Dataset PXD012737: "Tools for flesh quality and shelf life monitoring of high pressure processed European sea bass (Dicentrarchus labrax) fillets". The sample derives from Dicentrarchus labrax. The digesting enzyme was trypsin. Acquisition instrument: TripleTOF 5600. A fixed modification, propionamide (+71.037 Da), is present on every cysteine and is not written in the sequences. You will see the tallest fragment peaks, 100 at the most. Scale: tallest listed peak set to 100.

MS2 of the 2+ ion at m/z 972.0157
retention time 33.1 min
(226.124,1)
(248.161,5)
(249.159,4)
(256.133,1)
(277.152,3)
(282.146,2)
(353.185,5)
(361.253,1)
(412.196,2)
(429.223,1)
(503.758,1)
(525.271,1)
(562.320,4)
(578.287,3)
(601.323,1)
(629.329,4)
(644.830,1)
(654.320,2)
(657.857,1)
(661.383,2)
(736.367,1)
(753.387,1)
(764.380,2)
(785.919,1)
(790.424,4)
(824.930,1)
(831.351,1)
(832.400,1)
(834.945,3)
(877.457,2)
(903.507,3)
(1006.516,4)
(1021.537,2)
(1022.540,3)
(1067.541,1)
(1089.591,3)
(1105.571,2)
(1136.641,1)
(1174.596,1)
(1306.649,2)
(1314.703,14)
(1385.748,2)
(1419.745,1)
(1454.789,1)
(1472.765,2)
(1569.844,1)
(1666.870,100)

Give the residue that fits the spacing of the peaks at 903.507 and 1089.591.
Difference 186.084, in line with tryptophan (W) (residue mass 186.079).

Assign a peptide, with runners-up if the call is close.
{"LYPPSAPQWLEVSNITK": "99%"}

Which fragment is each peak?
y2: 248.161
a2: 249.159
b2: 277.152
internal PPS: 282.146
internal PQW: 412.196
y5: 562.320
b6: 629.329
internal PQWLE: 654.320
y11++: 657.857
y6: 661.383
internal PQWLEV: 753.387
y7: 790.424
y15-H2O++: 824.930
y8: 903.507
y9: 1089.591
y11: 1314.703
y12: 1385.748
y13-H2O: 1454.789
y13: 1472.765
y14: 1569.844
y15: 1666.870